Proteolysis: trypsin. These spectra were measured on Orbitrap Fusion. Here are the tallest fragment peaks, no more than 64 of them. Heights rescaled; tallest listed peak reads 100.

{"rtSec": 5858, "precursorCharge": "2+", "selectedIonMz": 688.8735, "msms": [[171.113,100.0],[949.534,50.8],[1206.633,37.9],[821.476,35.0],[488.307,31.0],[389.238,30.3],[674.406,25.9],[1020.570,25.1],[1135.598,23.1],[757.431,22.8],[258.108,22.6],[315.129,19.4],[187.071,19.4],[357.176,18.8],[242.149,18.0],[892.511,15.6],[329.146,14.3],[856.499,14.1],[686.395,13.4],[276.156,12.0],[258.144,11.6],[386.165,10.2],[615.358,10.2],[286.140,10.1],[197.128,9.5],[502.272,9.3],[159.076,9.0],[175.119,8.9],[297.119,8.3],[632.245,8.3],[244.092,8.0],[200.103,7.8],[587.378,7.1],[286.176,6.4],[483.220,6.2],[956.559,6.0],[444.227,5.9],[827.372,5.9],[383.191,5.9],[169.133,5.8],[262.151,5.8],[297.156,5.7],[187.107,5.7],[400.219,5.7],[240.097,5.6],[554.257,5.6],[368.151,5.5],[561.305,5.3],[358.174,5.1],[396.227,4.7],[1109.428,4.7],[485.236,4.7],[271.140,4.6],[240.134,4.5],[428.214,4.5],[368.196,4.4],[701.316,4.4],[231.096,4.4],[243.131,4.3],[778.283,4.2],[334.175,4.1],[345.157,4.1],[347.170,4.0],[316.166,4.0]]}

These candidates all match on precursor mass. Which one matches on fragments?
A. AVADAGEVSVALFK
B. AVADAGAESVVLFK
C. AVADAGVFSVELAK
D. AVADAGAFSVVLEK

D; AVADAGAFSVVLEK.

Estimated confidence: 0.99
Annotated peaks: 159.076 -> internal-AD-CO | 171.113 -> b2 | 187.071 -> internal-AD | 187.107 -> internal-SV | 200.103 -> internal-AGA | 242.149 -> b3 | 244.092 -> internal-DAG | 258.108 -> internal-ADA | 258.144 -> y2-H2O | 276.156 -> y2 | 286.140 -> internal-VAD | 286.176 -> internal-SVV | 315.129 -> internal-ADAG | 316.166 -> internal-FSV-H2O | 334.175 -> internal-FSV | 347.170 -> internal-AGAF | 357.176 -> b4 | 389.238 -> y3 | 400.219 -> a5 | 428.214 -> b5 | 485.236 -> b6 | 488.307 -> y4 | 502.272 -> y10-NH3++ | 587.378 -> y5 | 674.406 -> y6 | 821.476 -> y7 | 892.511 -> y8 | 949.534 -> y9 | 1020.570 -> y10 | 1135.598 -> y11 | 1206.633 -> y12
Apparently also in the isolation window: QQSC(+57.02)QYQADVVAAIQQAR, charge 3, m/z 688.67; its peaks: 175.119 -> y1 | 615.358 -> y5 | 632.245 -> b5 | 686.395 -> y6 | 757.431 -> y7 | 856.499 -> y8 | 1109.428 -> b9